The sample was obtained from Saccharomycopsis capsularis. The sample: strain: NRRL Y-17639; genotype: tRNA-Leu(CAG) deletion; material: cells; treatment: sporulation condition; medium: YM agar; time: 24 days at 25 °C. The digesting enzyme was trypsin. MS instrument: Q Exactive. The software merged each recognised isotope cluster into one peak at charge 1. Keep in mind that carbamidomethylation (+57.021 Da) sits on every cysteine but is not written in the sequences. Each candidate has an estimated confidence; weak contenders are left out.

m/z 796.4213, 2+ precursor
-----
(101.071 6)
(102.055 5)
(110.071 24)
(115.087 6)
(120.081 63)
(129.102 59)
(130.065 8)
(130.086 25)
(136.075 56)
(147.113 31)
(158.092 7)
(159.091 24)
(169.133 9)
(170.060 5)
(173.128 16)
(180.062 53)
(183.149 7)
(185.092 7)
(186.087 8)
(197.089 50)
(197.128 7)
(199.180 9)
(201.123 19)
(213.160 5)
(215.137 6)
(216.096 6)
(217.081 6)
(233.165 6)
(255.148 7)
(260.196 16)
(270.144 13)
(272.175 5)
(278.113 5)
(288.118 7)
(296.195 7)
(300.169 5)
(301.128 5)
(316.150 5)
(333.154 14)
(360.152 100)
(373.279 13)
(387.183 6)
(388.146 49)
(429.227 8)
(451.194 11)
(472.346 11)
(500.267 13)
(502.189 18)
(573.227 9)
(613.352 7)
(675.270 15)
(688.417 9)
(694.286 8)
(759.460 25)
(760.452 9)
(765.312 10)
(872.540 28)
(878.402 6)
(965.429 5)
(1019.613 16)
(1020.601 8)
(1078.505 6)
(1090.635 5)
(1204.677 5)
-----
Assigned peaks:
147.113  y1
451.194  y4
694.286  y6
765.312  y7
878.402  y8
965.429  y9
1078.505  y10
201.123  b2
129.102  y1-H2O
130.086  y1-NH3
270.144  b3-H2O
173.128  a2
102.055  imm E
Proposed peptide: SLSLLLSLAENCGSK (prob. 90%)
Chemical formula: C67H118N18O24S | Cleavages seen: 8 of 14 | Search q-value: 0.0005 | From protein: Class E vacuolar protein-sorting machinery protein HSE1 (DASC09_025430, A0AAV5QM31) | Measured neutral mass: 1590.828 Da | Residues the ladder does not order: S1-L2, S3-L5, E10-N11, C12-S14